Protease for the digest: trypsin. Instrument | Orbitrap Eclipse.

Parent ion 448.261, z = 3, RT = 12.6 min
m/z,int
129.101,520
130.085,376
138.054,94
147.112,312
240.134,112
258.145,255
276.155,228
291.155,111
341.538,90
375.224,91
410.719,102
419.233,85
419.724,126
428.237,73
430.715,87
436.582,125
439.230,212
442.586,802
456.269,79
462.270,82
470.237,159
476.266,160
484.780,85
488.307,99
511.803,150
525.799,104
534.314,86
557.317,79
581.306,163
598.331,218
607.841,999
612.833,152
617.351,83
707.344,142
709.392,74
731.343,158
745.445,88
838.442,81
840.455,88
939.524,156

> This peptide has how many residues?
Number of residues: 11.

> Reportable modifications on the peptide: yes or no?
Nope.

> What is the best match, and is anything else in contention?
#1 KTRPDKELVEK - 99%

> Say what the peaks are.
{"y1": 147.112, "y2": 276.155, "y3": 375.224, "y4": 488.307, "y5": 617.351, "y6": 745.445, "y9^2": 557.317, "y10^2": 607.841, "b5": 598.331, "b7^2": 428.237, "b8^2": 484.780, "b9^2": 534.314, "y1-H2O": 129.101, "y1-NH3": 130.085, "y2-H2O": 258.145, "b5-NH3": 581.306, "b5-NH3^2": 291.155, "b6-NH3": 709.392, "b7-NH3": 838.442, "b7-H2O^2": 419.233, "b7-NH3^2": 419.724, "b8-NH3^2": 476.266, "b9-NH3^2": 525.799, "p-NH3^3": 442.586, "internal-TRPD": 470.237}

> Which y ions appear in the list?
y1, y2, y3, y4, y5, y6, y9 and y10.

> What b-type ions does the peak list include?
b5, b7, b8 and b9.

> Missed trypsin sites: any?
2 missed: after K1 and K6.